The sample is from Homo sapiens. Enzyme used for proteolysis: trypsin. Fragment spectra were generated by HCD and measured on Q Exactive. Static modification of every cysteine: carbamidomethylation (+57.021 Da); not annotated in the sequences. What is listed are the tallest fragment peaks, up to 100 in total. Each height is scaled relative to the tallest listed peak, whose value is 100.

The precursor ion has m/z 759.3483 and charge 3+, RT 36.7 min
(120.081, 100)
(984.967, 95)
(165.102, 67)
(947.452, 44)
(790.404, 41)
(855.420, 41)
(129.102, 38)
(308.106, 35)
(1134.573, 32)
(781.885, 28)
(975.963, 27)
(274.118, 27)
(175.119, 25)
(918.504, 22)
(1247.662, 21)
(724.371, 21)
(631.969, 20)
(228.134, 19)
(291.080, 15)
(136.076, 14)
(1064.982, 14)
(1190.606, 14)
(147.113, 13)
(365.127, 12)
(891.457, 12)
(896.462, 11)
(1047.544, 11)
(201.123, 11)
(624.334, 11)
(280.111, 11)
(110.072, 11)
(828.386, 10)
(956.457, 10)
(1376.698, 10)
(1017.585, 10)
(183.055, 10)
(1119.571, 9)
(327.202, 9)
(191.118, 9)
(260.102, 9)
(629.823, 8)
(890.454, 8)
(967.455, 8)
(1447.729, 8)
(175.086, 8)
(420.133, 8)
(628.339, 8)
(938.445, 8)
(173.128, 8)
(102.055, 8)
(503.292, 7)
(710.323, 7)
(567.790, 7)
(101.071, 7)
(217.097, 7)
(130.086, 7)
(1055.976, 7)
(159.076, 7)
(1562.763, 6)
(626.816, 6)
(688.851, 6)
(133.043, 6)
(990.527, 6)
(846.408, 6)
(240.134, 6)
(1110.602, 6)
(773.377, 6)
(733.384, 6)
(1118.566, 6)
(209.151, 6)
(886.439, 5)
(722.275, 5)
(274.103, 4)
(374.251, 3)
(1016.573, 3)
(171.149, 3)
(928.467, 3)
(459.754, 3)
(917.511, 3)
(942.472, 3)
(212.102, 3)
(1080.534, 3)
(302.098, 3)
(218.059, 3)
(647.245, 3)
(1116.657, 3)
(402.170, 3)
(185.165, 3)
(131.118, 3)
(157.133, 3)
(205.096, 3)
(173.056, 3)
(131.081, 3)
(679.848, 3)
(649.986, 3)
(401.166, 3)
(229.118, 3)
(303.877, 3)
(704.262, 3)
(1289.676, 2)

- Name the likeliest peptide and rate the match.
  1) FCGW(+15.99)FDAELSEKGTEEAKR | 90%

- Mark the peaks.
  immonium E at 102.06; immonium F at 120.08; int(GT-CO) at 131.08; immonium C(cam) at 133.04; int(GT) at 159.08; int(LS-CO) at 173.13; y1 at 175.12; int(LS) at 201.12; int(CG) at 218.06; int(GW(+15.99)) at 260.10; a2 at 280.11; b2 at 308.11; b3 at 365.13; y3 at 374.25; int(CGW(+15.99)) at 420.13; y8^2 at 459.75; y4 at 503.29; y10^2 at 567.79; y11^2 at 624.33; y12-H2O^2 at 679.85; y12^2 at 688.85; y18^3 at 710.32; y13^2 at 724.37; y6 at 733.38; y7-NH3 at 773.38; y14^2 at 781.89; y7 at 790.40; y15-H2O^2 at 846.41; y15^2 at 855.42; y8 at 918.50; y16-H2O^2 at 947.45; y16^2 at 956.46; y17-H2O^2 at 975.96; y17^2 at 984.97; y9 at 1047.54; y18-H2O^2 at 1055.98; y18^2 at 1064.98; y10 at 1134.57; y11 at 1247.66; y12 at 1376.70; y13 at 1447.73; y14 at 1562.76